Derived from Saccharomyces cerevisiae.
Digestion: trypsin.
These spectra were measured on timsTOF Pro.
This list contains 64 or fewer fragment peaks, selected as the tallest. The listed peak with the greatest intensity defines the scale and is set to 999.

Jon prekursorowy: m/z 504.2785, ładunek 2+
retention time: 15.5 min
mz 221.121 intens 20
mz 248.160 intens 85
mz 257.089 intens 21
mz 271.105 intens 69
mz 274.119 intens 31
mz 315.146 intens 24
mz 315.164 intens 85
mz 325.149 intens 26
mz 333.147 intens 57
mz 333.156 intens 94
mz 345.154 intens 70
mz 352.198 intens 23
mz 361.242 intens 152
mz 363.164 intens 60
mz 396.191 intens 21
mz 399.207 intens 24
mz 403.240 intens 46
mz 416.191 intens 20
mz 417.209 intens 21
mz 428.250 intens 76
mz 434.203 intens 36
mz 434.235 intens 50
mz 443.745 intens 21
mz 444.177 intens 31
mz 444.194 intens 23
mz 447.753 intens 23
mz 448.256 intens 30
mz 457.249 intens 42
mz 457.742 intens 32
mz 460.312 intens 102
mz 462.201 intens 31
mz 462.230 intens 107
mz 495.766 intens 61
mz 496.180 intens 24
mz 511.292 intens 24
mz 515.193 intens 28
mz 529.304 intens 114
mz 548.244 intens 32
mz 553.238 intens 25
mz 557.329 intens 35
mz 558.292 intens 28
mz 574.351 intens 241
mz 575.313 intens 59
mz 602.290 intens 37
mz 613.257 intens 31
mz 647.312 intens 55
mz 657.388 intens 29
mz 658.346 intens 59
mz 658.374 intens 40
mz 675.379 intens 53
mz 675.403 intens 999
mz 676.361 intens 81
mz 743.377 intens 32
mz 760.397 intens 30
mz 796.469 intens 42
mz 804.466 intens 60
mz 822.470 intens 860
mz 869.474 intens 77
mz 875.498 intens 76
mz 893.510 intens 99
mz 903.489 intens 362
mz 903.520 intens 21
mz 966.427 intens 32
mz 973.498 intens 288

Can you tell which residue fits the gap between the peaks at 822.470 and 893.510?
Gap: 71.040 | Match: alanine (A) | Residue mass: 71.037

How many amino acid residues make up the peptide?
A total of 9 residues.

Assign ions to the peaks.
248.160 → y2
315.146 → b3-H2O
315.164 → TNV internal
333.156 → b3
345.154 → FTN-H2O internal
361.242 → y3
363.164 → FTN internal
416.191 → b4-H2O
428.250 → TNVL internal
434.203 → b4
460.312 → y4
462.230 → FTNV internal
495.766 → prec-NH3 2+
548.244 → b5
557.329 → y5-NH3
574.351 → y5
647.312 → b6
657.388 → y6-H2O
658.374 → y6-NH3
675.403 → y6
743.377 → b7-NH3
760.397 → b7
804.466 → y7-H2O
822.470 → y7
875.498 → y8-H2O
893.510 → y8

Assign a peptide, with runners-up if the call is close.
NAFTNVLTK - very high

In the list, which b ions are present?
b3, b4, b5, b6 and b7.

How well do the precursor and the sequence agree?
Calc. m/z 504.2796, error -2.3 ppm.

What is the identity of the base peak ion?
m/z 675.403 is identified as y6, representing the last 6 residues (TNVLTK), charge 1+.